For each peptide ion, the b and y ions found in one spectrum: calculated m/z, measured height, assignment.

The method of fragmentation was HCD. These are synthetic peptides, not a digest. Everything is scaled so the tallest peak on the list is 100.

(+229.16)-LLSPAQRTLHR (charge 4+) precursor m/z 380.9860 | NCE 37
175.119	54	y1
312.178	7	y2
326.858	5	y8+++
343.254	100	b1
405.738	10	y6++
425.262	6	y3
441.257	42	y7++
456.338	64	b2
489.783	43	y8++
526.310	10	y4
533.299	5	y9++
543.370	16	b3

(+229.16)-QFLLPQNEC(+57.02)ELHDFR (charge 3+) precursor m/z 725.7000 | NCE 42
120.081	14	immonium F
175.119	17	y1
287.640	4	y4++
322.187	82	y2
358.229	60	b1
437.214	9	y3
505.297	100	b2
574.273	9	y4
618.381	89	b3
687.357	9	y5
731.465	37	b4
816.400	4	y6
976.431	6	y7
1105.473	3	y8
1219.516	3	y9
1444.627	1	y11

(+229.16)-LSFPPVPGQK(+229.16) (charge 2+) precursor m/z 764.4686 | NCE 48
343.254	78	b1
376.276	29	y1
430.286	100	b2
504.334	8	y2
561.356	18	y3
577.355	34	b3
658.409	85	y4
674.407	6	b4
757.477	4	y5
854.530	4	y6
870.529	1	b6
951.582	3	y7

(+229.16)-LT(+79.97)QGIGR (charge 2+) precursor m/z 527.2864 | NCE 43
175.119	100	y1
232.140	25	y2
343.254	42	b1
345.224	11	y3
402.246	31	y4
530.305	25	y5
709.348	10	b4

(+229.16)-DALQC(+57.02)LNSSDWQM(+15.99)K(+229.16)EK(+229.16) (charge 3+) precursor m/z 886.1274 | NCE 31
345.197	45	b1
376.276	52	y1
416.234	27	b2
431.792	8	y3++
505.318	28	y2
529.318	43	b3
569.339	13	y5++
657.377	45	b4
662.378	100	y6++
719.892	9	y7++
763.408	11	y8++
806.924	14	y9++
817.408	25	b5
862.576	11	y3
863.945	30	y10++
920.487	12	y11++
930.492	26	b6
1000.503	20	y12++
1009.612	10	y4
1044.535	28	b7
1064.532	22	y13++
1076.532	12	b14++
1121.074	15	y14++
1131.567	13	b8
1137.670	5	y5
1141.053	8	b15++
1156.593	17	y15++
1323.750	7	y6
1333.625	88	b10

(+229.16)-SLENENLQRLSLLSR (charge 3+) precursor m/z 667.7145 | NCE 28
175.119	79	y1
262.151	17	y2
317.202	21	b1
375.235	11	y3
422.772	4	y7++
430.286	13	b2
486.801	4	y8++
488.319	8	y4
543.343	6	y9++
559.329	42	b3
575.351	28	y5
600.365	100	y10++
657.354	30	b9++
673.372	25	b4
688.435	26	y6
713.896	13	b10++
721.907	30	y12++
757.412	19	b11++
786.429	4	y13++
802.414	43	b5
813.954	26	b12++
842.971	11	y14++
870.496	19	b13++
914.012	25	b14++
916.457	19	b6
1029.541	6	b7

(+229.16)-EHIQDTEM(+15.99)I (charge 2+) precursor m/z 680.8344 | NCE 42
132.102	1	y1
279.137	12	y2
359.213	27	b1
369.211	24	b4++
426.724	37	b5++
477.248	7	b6++
496.272	100	b2
609.356	39	b3
737.414	14	b4
852.441	21	b5
953.489	3	b6
1082.532	3	b7

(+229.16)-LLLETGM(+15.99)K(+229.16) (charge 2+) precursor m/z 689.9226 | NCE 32
343.254	100	b1
376.276	27	y1
456.338	85	b2
523.311	5	y2
569.422	56	b3
580.333	16	y3
681.380	31	y4
698.465	62	b4
799.513	25	b5
810.423	23	y5
856.534	14	b6
923.507	23	y6
1003.570	7	b7
1036.591	30	y7

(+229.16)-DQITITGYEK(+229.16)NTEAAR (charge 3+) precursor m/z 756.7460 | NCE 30
175.119	94	y1
246.156	11	y2
317.193	74	y3
345.197	100	b1
446.236	9	y4
473.256	73	b2
509.796	52	y7++
547.283	9	y5
574.317	10	y8++
586.340	45	b3
655.849	10	y9++
661.326	13	y6
684.359	22	y10++
687.387	46	b4
734.883	31	y11++
791.425	13	y12++
800.472	21	b5
804.456	15	b10++
841.949	31	y13++
861.477	10	b11++
898.491	15	y14++
901.519	11	b6
912.001	7	b12++
958.541	9	b7
962.521	29	y15++
976.522	30	b13++
1012.041	17	b14++
1018.584	5	y7
1047.560	29	b15++
1121.604	3	b8
1147.627	4	y8
1250.647	5	b9
1310.690	1	y9
1367.712	6	y10
1468.759	7	y11
1581.843	1	y12
1682.891	2	y13

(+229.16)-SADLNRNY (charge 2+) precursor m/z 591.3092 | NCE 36
182.081	5	y1
296.124	2	y2
317.202	10	b1
388.239	9	b2
443.751	25	b6++
500.772	12	b7++
503.266	100	b3
566.268	4	y4
616.350	26	b4
679.352	62	y5
730.393	23	b5
794.379	5	y6
865.416	12	y7